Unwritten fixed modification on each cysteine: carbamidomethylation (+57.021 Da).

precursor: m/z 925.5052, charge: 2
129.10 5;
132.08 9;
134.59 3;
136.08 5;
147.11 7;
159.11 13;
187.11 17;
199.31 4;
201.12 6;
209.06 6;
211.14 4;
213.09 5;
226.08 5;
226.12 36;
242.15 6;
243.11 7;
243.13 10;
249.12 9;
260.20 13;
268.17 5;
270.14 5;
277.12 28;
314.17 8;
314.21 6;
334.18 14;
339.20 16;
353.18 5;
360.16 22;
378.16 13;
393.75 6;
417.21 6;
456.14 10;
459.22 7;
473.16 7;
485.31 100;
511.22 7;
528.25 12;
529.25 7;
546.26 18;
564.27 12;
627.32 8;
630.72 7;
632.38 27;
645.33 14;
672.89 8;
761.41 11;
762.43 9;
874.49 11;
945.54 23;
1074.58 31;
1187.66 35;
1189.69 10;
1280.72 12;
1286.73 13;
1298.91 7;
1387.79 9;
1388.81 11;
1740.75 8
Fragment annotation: 147.11 = y(1) +K; 260.20 = y(2) +I; 485.31 = y(4) +PQ; 632.38 = y(5) +F; 761.41 = y(6) +E; 874.49 = y(7) +L; 945.54 = y(8) +A; 1074.58 = y(9) +E; 1187.66 = y(10) +L; 1286.73 = y(11) +V; 1387.79 = y(12) +T; 187.11 = b(2) +SV; 334.18 = b(3) +F; 564.27 = b(5) +ET; 129.10 = y(1)-H2O; 546.26 = b(5)-H2O; 645.33 = b(6)-H2O; 159.11 = a(2); 201.12 = int. TV; 226.12 = int. PQ; 242.15 = int. QI; 243.13 = int. LE; 249.12 = int. FE-CO; 277.12 = int. FE; 314.17 = int. LEA; 314.21 = int. TVL; 339.20 = int. PQI; 360.16 = int. FET-H2O; 378.16 = int. FET
ID: SVFETVLEALEFPQIK
Match probability: 99%
Other candidates: none
Calculated mass: 1848.9873 Da | Neutral mass: 1848.996 Da | Residues the ladder does not order: S1-V2, P13-Q14

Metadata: Proteins were digested with trypsin. Fragmented by HCD.